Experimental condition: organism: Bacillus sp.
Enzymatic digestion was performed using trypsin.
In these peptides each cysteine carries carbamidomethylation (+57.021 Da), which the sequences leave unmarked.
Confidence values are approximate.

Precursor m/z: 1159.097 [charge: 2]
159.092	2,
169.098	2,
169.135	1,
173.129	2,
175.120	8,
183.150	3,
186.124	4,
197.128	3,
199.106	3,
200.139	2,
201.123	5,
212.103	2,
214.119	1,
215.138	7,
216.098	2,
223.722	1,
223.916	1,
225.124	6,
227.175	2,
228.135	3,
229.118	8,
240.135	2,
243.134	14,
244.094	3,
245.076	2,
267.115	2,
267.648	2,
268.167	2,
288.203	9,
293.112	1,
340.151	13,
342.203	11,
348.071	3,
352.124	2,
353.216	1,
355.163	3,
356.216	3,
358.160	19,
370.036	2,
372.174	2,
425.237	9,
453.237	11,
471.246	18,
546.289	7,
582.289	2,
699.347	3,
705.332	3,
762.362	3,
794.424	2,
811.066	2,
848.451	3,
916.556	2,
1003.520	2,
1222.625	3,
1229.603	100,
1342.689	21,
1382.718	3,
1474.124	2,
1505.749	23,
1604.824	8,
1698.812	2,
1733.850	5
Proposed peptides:
1. ELDILEVYLPEQLSEEELR (firm)
Chemical formula: C103H165N23O37 | Bond coverage: 12 of 18 | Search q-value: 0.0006 | Observed mass: 2316.179 Da | Order taken from the database: E1-L2, P10-L13, S14-E15
Fragment assignments: 173.13 is internal LS-CO, 175.12 is y1, 201.12 is internal LS, 215.14 is a2, 225.12 is b2-H2O, 227.18 is internal IL, 229.12 is internal LD, 243.13 is b2, 288.20 is y2, 340.15 is b3-H2O, 342.20 is internal LDI, 355.16 is internal PEQ, 356.22 is internal ILE, 358.16 is b3, 453.24 is b4-H2O, 471.25 is b4, 546.29 is y4, 762.36 is y6, 794.42 is b7-H2O, 1229.60 is y10, 1342.69 is y11, 1505.75 is y12, 1604.82 is y13, 1733.85 is y14